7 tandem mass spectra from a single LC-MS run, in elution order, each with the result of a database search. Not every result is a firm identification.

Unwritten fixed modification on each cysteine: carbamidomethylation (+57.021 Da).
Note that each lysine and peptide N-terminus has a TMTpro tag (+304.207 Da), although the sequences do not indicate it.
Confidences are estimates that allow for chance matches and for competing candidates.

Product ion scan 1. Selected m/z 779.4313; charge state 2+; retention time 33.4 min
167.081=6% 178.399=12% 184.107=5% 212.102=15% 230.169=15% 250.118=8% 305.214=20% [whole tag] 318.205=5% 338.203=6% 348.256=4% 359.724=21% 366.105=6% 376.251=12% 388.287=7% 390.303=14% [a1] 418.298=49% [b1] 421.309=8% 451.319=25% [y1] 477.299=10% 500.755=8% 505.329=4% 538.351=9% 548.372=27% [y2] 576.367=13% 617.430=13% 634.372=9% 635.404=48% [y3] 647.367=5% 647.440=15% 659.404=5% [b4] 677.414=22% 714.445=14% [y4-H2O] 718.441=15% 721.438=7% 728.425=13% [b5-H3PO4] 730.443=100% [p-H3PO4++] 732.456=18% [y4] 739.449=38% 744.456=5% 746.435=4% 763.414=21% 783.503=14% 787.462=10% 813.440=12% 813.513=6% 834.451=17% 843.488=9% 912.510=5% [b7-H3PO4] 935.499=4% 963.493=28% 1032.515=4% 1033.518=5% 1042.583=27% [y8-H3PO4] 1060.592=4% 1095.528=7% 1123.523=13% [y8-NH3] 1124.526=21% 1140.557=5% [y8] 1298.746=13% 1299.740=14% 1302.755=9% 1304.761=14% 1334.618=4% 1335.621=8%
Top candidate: LPSGS[+79.9663]PSPK
Posterior probability: 0.75
Competing matches: LPSGSPS[+79.9663]PK - 0.20
The site of the modification is ambiguous.

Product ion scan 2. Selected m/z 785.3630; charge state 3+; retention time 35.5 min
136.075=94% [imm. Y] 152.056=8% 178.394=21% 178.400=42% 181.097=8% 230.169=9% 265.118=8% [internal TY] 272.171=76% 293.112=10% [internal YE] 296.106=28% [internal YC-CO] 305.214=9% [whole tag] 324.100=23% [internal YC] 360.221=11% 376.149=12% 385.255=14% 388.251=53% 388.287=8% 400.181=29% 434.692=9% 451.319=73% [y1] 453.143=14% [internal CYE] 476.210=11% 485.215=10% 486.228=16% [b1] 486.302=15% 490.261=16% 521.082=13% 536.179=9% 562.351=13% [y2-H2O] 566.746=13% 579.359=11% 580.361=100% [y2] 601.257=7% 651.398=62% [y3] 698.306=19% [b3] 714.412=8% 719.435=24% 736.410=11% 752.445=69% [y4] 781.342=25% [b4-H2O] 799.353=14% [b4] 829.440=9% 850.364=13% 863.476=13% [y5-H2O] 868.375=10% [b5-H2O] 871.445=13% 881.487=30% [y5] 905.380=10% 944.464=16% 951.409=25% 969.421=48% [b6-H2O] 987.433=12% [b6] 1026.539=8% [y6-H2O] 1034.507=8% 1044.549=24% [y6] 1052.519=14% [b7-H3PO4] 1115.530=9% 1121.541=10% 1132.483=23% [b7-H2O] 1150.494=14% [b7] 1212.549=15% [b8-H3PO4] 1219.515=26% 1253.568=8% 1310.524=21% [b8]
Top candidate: T[+79.9663]PDTSTYCYETAEK
Posterior probability: 0.99
Molecular formula: C86[13C]14H155N18[15N]4O38PS; Precursor error: -0.4 ppm

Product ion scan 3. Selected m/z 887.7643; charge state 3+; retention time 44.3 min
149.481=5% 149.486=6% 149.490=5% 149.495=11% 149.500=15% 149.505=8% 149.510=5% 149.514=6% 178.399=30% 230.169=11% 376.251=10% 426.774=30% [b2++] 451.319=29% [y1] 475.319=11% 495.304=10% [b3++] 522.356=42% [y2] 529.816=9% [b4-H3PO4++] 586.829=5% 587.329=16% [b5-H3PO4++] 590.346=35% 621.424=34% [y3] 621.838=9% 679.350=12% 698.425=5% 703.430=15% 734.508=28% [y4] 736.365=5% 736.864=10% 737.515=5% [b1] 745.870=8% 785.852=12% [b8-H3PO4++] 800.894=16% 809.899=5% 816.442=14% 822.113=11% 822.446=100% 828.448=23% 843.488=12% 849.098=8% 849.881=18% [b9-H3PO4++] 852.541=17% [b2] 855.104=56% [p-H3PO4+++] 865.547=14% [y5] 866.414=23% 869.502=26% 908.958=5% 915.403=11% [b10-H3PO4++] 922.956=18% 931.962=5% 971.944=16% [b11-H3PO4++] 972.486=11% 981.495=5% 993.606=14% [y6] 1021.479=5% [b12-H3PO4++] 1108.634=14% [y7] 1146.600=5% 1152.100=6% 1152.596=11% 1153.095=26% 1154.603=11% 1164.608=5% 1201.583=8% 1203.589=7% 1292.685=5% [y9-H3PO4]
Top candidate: KDHS[+79.9663]DS[+79.9663]DDQMLVAK
Posterior probability: 0.99
Molecular formula: C88[13C]21H182N22[15N]6O41P2S; Precursor error: -1.1 ppm

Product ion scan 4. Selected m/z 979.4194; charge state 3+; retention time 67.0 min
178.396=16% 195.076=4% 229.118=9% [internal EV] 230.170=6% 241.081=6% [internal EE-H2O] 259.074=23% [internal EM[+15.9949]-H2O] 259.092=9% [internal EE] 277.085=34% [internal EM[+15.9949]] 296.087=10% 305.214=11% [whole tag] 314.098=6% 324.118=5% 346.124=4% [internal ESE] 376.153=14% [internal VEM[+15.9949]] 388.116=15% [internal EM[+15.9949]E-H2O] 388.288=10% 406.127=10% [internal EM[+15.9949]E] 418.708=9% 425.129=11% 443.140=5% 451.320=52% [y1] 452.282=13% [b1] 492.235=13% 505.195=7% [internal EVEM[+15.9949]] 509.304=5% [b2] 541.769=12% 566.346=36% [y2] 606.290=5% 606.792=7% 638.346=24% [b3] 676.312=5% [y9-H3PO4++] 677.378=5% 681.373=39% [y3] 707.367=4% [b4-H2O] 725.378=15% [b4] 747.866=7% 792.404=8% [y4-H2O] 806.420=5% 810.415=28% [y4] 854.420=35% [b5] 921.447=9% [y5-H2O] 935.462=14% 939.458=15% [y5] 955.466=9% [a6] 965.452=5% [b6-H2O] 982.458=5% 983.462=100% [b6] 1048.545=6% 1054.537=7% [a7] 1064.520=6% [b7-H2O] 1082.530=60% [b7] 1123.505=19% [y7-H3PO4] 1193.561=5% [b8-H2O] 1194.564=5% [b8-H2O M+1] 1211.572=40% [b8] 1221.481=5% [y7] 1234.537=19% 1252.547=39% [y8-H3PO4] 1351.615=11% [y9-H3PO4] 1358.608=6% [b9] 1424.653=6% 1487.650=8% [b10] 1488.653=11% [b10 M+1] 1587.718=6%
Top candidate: FGESEEVEM[+15.9949]EVES[+79.9663]DEEDDK
Posterior probability: 0.99
Molecular formula: C106[13C]14H185N22[15N]4O54PS; Precursor error: +0.8 ppm

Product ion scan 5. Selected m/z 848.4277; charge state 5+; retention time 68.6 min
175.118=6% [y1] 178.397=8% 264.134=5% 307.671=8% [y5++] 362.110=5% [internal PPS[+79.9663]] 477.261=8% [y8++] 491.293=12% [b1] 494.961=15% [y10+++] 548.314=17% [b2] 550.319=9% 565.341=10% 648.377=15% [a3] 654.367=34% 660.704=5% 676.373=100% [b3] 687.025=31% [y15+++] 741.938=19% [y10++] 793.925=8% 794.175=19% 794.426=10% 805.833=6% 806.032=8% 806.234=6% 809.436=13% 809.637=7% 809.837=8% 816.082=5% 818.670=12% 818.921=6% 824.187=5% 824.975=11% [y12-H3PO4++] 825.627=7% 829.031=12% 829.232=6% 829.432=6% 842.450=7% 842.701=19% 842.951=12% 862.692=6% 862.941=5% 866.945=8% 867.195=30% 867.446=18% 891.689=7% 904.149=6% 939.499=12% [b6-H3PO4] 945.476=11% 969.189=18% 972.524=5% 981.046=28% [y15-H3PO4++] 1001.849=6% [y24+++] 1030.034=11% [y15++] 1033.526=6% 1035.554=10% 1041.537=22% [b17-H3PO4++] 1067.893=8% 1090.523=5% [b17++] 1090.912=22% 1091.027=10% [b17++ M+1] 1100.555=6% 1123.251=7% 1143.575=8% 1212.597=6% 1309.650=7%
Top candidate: WGQPPS[+79.9663]PTPVPRPPDADPNTPS[+79.9663]PKPLEGRPER
Posterior probability: 0.75
Competing matches: WGQPPSPT[+79.9663]PVPRPPDADPNTPS[+79.9663]PKPLEGRPER - 0.15
The site of the modification is ambiguous.

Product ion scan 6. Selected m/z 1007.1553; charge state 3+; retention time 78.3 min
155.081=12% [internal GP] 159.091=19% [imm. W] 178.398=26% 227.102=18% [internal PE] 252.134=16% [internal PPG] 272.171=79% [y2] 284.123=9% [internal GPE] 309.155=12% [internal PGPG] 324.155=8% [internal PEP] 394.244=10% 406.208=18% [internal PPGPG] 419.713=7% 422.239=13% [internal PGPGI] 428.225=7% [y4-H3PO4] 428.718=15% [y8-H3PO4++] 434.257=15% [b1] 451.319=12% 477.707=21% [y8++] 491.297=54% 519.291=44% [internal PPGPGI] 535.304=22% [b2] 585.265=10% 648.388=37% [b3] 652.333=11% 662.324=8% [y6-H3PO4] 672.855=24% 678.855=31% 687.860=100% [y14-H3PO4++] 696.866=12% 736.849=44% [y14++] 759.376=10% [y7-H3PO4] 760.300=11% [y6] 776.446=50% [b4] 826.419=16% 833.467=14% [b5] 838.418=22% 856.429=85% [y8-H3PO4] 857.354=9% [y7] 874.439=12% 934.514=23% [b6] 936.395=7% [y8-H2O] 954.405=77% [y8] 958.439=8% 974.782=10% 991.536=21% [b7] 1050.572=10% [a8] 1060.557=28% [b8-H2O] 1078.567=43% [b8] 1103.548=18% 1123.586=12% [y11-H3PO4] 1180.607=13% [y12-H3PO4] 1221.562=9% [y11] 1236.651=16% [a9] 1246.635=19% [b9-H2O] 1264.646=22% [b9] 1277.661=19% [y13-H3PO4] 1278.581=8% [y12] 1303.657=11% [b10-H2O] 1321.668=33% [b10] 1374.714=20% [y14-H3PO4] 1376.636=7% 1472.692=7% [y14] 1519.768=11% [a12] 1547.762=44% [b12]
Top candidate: ETIQGTGSWGPEPPGPGIPPAYSS[+79.9663]PR
Posterior probability: 0.85
Competing matches: ETIQGTGSWGPEPPGPGIPPAYS[+79.9663]SPR - 0.15
The site of the modification is ambiguous.
Molecular formula: C126[13C]7H201N32[15N]2O44P; Precursor error: -0.3 ppm

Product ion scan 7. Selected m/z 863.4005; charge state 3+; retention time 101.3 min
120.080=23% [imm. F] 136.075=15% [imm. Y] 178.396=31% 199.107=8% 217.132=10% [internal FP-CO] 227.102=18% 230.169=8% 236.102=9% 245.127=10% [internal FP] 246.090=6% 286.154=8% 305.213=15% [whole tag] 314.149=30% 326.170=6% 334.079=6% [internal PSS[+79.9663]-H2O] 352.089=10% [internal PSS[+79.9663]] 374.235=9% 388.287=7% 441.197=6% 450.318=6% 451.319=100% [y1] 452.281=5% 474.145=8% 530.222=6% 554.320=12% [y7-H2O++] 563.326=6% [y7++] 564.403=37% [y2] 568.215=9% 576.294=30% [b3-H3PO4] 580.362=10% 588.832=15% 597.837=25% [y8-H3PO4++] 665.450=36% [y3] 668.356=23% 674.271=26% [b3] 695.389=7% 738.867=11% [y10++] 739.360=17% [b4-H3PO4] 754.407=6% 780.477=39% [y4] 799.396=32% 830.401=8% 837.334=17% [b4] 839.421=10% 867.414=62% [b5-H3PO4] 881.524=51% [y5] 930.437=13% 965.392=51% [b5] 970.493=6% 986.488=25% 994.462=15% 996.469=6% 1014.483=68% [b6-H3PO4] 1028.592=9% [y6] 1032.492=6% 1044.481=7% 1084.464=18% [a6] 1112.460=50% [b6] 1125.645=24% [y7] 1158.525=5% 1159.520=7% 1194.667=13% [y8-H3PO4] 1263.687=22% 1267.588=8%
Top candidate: S[+79.9663]SDYQFPSS[+79.9663]PFTDTLK
Posterior probability: 0.60
Competing matches: SS[+79.9663]DYQFPSS[+79.9663]PFTDTLK - 0.35
The site of the modification is ambiguous.

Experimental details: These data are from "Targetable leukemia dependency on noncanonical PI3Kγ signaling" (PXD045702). Species of origin: Homo sapiens. The study examines the dependency of acute leukemia cells on noncanonical PI3Kγ signaling, including PAK1 as a substrate, and the effects of the PI3Kγ inhibitor eganelisib. These runs are two injections of one TMTpro-18plex multiplexed phosphopeptide-enriched sample, so the conditions are mixed within each run. Digestion enzyme: trypsin. Tandem mass spectra were obtained on Orbitrap Fusion Lumos by means of HCD fragmentation.